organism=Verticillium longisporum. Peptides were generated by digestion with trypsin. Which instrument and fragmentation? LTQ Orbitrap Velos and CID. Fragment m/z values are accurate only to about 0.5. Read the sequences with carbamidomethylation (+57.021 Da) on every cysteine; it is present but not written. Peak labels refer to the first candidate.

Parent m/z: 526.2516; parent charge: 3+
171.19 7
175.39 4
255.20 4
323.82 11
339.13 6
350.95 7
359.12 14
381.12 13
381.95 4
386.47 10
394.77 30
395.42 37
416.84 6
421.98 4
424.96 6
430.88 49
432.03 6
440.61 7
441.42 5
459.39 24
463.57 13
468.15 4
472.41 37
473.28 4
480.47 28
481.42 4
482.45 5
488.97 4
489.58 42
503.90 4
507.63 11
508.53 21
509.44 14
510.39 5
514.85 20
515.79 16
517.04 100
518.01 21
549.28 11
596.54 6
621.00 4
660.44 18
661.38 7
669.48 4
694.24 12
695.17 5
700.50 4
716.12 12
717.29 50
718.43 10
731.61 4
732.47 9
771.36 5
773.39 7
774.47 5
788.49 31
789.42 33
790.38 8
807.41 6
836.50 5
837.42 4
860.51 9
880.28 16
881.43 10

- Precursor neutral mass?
  It comes to 1575.733 Da, via (m/z − 1.00728) × 3.

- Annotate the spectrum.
  323.82 b5++
359.12 y7++
394.77 y8++
430.88 b7++
459.39 b8++
549.28 b4
596.54 y11++
660.44 y6
661.38 y6 M+1
716.12 b13++ or y13-H2O++
717.29 y7
718.43 y7 M+1
788.49 y8
789.42 b6
790.38 b6 M+1
860.51 b7

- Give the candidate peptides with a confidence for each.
  KPCYPE[+14.0157]AGQNDGVK
Confidence: very likely, 90%
Other possibilities: nothing close

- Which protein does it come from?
  Uncharacterized protein (BN1723_002326, A0A0G4L2H2), residues 53 to 66 (other genes whose proteins hold it: 1).

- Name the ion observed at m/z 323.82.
  The ion b5++ accounts for m/z 323.82: the first 5 residues (KPCYP), charge 2+.